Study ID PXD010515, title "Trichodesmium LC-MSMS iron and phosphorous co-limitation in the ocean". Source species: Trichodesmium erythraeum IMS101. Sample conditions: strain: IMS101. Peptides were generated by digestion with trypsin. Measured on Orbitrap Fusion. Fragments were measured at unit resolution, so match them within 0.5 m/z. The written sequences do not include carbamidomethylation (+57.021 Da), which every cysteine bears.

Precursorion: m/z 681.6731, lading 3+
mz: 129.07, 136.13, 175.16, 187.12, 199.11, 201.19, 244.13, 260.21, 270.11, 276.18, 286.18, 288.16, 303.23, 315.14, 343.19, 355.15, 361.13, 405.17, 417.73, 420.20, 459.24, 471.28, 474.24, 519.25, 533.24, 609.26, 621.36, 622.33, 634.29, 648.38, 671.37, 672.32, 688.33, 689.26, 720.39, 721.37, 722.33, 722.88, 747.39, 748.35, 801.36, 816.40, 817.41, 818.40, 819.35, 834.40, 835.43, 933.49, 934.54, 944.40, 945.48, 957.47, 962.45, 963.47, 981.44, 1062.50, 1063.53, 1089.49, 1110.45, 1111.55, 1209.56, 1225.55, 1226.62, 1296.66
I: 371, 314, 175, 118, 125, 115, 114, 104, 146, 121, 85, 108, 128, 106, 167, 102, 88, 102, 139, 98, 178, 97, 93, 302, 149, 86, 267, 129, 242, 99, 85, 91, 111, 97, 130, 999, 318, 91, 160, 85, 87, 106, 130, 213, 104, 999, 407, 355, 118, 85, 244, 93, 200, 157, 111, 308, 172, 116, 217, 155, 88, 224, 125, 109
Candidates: {"FKEVNEAYEVLSDSEKR": "98%"}
Modified residues: none
Precursor mass error: +0.9 ppm
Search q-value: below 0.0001
Protein's organism: Trichodesmium erythraeum
Precursor neutral mass: 2041.997 Da
Fragment assignments: [(721.37, "y6+"), (834.40, "y7+"), (835.43, "y7+ isotope"), (933.49, "y8+"), (722.33, "y6+ isotope"), (136.13, "Imm-Y"), (1062.50, "y9+"), (519.25, "y4+"), (634.29, "y5+"), (1225.55, "y10+"), (1110.45, "b9+"), (818.40, "b7+"), (175.16, "y1+"), (1063.53, "y9+ isotope"), (747.39, "b6+"), (1111.55, "b9+ isotope"), (417.73, "y7++"), (817.41, "y7-NH3+"), (303.23, "y2+"), (1226.62, "y10+ isotope"), (276.18, "b2+"), (934.54, "y8+ isotope"), (981.44, "b8+"), (1296.66, "y11+"), (816.40, "y7-H2O+"), (260.21, "y4++"), (819.35, "b7+ isotope"), (405.17, "b3+"), (355.15, "y9+++"), (361.13, "y6++"), (1209.56, "b10+"), (801.36, "b7-NH3+"), (748.35, "b6+ isotope"), (286.18, "y2-NH3+")]